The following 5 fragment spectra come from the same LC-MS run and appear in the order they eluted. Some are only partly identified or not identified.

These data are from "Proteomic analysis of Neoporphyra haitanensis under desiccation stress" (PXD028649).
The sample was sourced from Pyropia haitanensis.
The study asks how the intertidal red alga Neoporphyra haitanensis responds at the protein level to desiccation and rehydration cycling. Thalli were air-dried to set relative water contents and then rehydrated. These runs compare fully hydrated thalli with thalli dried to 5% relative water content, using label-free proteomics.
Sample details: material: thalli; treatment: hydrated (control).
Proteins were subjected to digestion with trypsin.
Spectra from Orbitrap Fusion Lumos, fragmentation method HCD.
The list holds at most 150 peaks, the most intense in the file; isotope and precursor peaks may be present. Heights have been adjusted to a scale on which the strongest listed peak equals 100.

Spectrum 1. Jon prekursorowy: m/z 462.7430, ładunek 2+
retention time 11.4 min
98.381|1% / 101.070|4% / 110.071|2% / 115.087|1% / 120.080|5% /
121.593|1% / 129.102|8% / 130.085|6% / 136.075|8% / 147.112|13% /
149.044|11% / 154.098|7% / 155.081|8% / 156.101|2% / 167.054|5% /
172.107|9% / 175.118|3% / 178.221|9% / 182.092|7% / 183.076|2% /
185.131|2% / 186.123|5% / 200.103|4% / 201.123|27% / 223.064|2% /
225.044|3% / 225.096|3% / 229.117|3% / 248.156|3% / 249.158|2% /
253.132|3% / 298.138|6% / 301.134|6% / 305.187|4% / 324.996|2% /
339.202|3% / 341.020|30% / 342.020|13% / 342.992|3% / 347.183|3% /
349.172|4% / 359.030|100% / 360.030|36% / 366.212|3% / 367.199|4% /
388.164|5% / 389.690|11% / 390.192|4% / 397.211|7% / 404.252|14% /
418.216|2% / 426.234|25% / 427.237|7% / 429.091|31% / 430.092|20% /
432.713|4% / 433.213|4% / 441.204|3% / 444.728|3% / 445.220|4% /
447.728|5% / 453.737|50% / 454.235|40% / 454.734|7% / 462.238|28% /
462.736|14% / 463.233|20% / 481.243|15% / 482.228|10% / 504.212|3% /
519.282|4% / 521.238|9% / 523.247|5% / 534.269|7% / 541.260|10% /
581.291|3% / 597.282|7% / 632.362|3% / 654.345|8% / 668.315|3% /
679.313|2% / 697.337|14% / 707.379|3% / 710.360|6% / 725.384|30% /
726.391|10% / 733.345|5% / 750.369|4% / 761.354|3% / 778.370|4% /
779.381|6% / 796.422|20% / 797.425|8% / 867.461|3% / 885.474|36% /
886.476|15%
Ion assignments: 147.112: y1 | 248.156: y2 | 305.187: y3 | 404.252: y4 | 541.260: y5 | 654.345: y6 | 725.384: y7 | 796.422: y8 | 200.103: b2 | 521.238: b5 | 778.370: b8 | 129.102: y1-H2O | 130.085: y1-NH3 | 523.247: y5-H2O | 707.379: y7-H2O | 779.381: y8-NH3 | 182.092: b2-H2O | 183.076: b2-NH3 | 253.132: b3-H2O | 366.212: b4-H2O | 367.199: b4-NH3 | 504.212: b5-NH3 | 761.354: b8-NH3 | 101.070: a1 | 172.107: a2 | 453.737: precursor-H2O^2+ | 454.235: precursor-H2O^2+ isotope | 454.734: precursor-H2O^2+ 2nd isotope | 726.391: y7 isotope | 797.425: y8 isotope
First choice: QAAIDVGTK, carrying a sodium ion in place of a proton (+21.982 Da) at an undetermined site (0.90)

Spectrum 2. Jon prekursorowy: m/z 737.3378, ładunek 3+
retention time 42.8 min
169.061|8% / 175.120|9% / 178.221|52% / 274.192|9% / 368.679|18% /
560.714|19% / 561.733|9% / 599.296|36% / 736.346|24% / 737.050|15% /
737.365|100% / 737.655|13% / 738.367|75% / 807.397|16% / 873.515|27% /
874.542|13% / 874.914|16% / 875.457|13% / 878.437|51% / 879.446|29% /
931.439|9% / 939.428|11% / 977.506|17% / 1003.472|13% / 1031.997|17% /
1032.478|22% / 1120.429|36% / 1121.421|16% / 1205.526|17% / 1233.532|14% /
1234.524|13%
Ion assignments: 175.120: y1 | 599.296: y5 | 368.679: y6^2+ | 807.397: y7 | 878.437: y8 | 977.506: y9 | 874.914: y15^2+ | 939.428: y16^2+ | 1003.472: y17^2+ | 1120.429: b9 | 1233.532: b10 | 1205.526: a10 | 879.446: y8 isotope
First choice: FGQEEETYNIVAAHGYFGR with a sodium ion in place of a proton (+21.982 Da); the site is not settled (0.90)

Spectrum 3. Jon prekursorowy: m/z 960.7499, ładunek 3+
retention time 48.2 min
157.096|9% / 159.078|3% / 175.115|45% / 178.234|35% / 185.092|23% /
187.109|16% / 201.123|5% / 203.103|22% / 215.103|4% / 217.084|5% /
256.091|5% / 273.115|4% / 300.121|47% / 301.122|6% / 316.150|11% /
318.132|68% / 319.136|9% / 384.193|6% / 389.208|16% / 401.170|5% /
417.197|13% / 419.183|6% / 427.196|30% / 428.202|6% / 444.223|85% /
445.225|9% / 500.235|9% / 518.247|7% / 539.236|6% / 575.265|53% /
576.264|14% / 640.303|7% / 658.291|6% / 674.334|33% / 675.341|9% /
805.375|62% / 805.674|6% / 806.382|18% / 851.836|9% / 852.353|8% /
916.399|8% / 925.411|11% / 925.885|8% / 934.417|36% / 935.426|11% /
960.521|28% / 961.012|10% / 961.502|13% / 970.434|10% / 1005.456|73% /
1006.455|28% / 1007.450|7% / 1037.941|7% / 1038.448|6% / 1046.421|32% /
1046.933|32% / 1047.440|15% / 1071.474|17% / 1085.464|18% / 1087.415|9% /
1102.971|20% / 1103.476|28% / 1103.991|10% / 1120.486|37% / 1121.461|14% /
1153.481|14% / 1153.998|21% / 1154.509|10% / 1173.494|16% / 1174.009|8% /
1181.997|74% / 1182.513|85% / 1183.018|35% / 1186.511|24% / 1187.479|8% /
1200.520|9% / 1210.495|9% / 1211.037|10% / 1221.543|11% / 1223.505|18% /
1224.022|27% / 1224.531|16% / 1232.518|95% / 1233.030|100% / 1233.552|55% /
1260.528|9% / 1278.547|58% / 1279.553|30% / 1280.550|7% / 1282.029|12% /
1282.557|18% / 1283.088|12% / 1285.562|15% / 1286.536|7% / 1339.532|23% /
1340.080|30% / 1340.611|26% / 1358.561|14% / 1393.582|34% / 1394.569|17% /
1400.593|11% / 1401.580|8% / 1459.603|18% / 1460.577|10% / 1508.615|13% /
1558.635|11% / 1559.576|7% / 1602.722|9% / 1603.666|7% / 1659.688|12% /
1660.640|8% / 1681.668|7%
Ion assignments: 175.115: y1 | 444.223: y4 | 674.334: y6 | 805.375: y7 | 934.417: y8 | 1005.456: y9 | 1120.486: y10 | 1221.543: y11 | 1278.547: y12 | 1393.582: y13 | 851.836: y16^2+ | 1046.421: y19^2+ | 1102.971: y20^2+ | 1153.481: y21^2+ | 1181.997: y22^2+ | 1232.518: y23^2+ | 203.103: b2 | 318.132: b3 | 417.197: b4 | 518.247: b5 | 575.265: b6 | 1602.722: b15 | 1659.688: b16 | 273.115: y2-NH3 | 427.196: y4-NH3 | 916.399: y8-H2O | 1260.528: y12-H2O | 1173.494: y22-NH3^2+ | 1223.505: y23-H2O^2+ | 1224.022: y23-NH3^2+ | 185.092: b2-H2O | 300.121: b3-H2O | 500.235: b5-H2O | 159.078: internal TG | 187.109: internal DV-CO | 201.123: internal VT | 215.103: internal DV | 217.084: internal TD | 316.150: internal TDV | 301.122: b3-H2O isotope | 319.136: b3 isotope | 428.202: y4-NH3 isotope | 445.225: y4 isotope | 576.264: b6 isotope | 675.341: y6 isotope | 806.382: y7 isotope | 935.426: y8 isotope | 1006.455: y9 isotope | 1007.450: y9 2nd isotope | 1103.476: y20^2+ isotope | 1224.531: y23-NH3^2+ isotope | 1233.030: y23^2+ isotope | 1279.553: y12 isotope | 1280.550: y12 2nd isotope
First choice: TTDVTGTINQFTADDGTDAEMVMPGDR plus a sodium ion in place of a proton (+21.982 Da), site not determined (0.90)

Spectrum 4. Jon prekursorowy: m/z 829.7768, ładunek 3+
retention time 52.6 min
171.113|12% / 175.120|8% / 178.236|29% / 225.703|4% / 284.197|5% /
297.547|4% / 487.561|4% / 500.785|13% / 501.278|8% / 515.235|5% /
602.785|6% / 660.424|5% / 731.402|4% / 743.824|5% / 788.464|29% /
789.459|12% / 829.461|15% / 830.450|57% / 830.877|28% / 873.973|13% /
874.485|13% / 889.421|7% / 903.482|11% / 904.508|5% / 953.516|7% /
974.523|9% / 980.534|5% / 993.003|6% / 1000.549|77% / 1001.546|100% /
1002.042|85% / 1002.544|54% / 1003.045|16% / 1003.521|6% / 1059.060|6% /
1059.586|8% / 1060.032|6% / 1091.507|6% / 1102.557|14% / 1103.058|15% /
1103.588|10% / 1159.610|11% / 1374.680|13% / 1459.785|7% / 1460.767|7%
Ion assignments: none
First choice: no confident match

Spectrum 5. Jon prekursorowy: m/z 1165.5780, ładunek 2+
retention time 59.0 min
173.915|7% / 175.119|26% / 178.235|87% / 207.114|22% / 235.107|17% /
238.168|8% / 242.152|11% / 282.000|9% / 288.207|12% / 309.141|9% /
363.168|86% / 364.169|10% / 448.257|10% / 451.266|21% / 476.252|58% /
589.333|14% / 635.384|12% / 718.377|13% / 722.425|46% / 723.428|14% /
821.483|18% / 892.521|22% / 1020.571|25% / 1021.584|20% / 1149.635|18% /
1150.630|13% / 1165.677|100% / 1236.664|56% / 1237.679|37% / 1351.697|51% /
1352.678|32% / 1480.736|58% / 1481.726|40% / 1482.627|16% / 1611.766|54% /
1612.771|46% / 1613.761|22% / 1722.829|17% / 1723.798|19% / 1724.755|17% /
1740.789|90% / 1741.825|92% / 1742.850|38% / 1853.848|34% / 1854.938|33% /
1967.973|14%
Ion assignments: 175.119: y1 | 288.207: y2 | 451.266: y3 | 635.384: y5 | 722.425: y6 | 821.483: y7 | 892.521: y8 | 1020.571: y9 | 1149.635: y10 | 1236.664: y11 | 1351.697: y12 | 1480.736: y13 | 1611.766: y14 | 1740.789: y15 | 235.107: b2 | 363.168: b3 | 476.252: b4 | 589.333: b5 | 718.377: b6 | 1722.829: y15-H2O | 1723.798: y15-NH3 | 207.114: a2 | 448.257: a4 | 242.152: internal QL | 364.169: b3 isotope | 723.428: y6 isotope | 1150.630: y10 isotope | 1612.771: y14 isotope
First choice: SFQLIEMEDSEQAVSALYLR picked at isotope +1 (0.99)
Molecular formula: C102H161N25O35S